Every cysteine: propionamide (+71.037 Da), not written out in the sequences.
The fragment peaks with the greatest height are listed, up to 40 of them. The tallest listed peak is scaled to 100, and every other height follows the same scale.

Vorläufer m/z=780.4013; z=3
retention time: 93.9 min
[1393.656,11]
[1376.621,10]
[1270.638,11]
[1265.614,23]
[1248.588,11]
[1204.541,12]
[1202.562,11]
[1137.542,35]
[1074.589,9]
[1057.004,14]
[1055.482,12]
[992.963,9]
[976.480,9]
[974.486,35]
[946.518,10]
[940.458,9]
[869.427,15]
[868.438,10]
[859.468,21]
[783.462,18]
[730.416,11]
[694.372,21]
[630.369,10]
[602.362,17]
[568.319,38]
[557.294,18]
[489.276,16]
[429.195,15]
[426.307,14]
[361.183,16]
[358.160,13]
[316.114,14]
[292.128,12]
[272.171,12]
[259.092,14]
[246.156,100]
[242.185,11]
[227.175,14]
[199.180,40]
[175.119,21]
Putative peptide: LLKADELYQQYDEQLKDAR
Assignment confidence: confident, 99%
Modifications: none; Molecular formula: C103H163N27O35; Theoretical neutral mass: 2338.1805 Da; Precursor error: +0.7 ppm; Bonds covered: 15 of 18; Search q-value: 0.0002; Precursor neutral mass: 2338.182 Da
Annotated peaks: 246.16 y2; 199.18 a2; 974.49 y8; 1137.54 y9; 1265.61 y10; 175.12 y1; 859.47 y7; 783.46 b7; 602.36 y5; 361.18 y3; 489.28 y4; 869.43 b14 2+; 429.20 internal ADEL; 426.31 b4; 227.18 b2; 1057.00 y17 2+; 316.11 internal ADE; 358.16 internal DEL; 292.13 internal YQ; 1248.59 y10-NH3; 242.19 internal LK; 730.42 y6; 1393.66 y11; 946.52 b8; 1376.62 y11-NH3; 1074.59 b9; 992.96 y16 2+

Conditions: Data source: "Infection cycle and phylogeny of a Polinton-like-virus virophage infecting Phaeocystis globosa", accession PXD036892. The study isolates and characterises a virophage (PgVV-14T) that co-infects the alga Phaeocystis globosa together with the giant virus PgV-14T. Proteomics was done on purified viral particles, a virophage-only lysate, and infected versus control cells at early, middle and late infection (4, 6 and 8 h). Digestion: trypsin. The method of fragmentation was HCD.